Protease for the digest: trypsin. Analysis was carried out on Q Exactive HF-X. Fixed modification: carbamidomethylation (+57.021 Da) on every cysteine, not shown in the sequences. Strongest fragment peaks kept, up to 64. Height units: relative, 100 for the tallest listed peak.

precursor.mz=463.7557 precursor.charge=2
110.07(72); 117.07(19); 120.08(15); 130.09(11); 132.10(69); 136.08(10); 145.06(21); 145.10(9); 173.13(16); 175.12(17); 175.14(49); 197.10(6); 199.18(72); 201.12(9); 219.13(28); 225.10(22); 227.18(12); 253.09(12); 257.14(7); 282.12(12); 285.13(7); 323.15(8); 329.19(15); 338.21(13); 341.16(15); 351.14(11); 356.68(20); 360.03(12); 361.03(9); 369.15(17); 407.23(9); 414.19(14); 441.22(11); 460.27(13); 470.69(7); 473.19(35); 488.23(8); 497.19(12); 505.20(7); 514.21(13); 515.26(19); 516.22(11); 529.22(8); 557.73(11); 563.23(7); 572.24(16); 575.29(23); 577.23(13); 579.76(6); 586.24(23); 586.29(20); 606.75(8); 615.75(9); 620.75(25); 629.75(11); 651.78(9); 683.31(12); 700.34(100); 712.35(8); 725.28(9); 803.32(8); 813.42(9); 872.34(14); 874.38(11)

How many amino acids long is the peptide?
9 amino acid residues.

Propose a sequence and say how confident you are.
LINAGEGPR
Assignment confidence: firm, 99%

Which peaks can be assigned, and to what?
y1+ = 175.12; a2+ = 199.18; b2+ = 227.18; y6-NH3++ = 285.13; y3+ = 329.19; y5+ = 515.26; y6+ = 586.29; y7-NH3+ = 683.31; y7+ = 700.34; y8+ = 813.42

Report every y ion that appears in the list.
y1, y3, y5, y6, y7 and y8.

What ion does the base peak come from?
m/z 700.34, ion y7+, the last 7 residues (NAGEGPR), charge 1+.

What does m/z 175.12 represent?
The peak at m/z 175.12 is the ion y1+, which here means the last residue (R), charge 1+.

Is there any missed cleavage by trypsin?
None were missed.